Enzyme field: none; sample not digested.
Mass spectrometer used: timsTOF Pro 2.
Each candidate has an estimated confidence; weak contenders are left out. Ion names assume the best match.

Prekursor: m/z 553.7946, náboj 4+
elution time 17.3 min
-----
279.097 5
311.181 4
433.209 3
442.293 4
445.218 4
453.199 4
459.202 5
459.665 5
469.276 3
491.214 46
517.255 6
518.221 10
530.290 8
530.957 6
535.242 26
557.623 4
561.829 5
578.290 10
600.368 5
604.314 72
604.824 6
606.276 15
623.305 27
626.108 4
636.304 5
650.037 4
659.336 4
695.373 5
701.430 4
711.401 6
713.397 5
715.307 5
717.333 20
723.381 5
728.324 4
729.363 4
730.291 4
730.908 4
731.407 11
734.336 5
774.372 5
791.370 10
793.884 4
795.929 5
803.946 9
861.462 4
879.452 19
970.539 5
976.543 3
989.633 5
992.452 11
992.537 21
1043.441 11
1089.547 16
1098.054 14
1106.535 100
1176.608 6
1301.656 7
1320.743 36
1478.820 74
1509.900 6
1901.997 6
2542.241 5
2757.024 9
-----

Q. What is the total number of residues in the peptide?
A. Its length is 21 residues.

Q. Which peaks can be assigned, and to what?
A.
491.21  y(5)
604.31  y(6)
879.45  y(8)
992.54  y(9)
1320.74  y(12)
711.40  y(13)++
1478.82  y(14)
803.95  y(15)++
695.37  y(20)+++
535.24  b(5)
606.28  b(6)
734.34  b(7)
791.37  b(8)
861.46  b(16)++
730.91  y(14)-H2O++
731.41  y(14)-NH3++
518.22  b(5)-NH3
795.93  b(15)-H2O++
578.29  a(6)
279.10  YD internal
442.29  LSKI internal

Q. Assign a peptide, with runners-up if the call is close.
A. KGAYDAQGTLSKIFKLGGRDS [99%]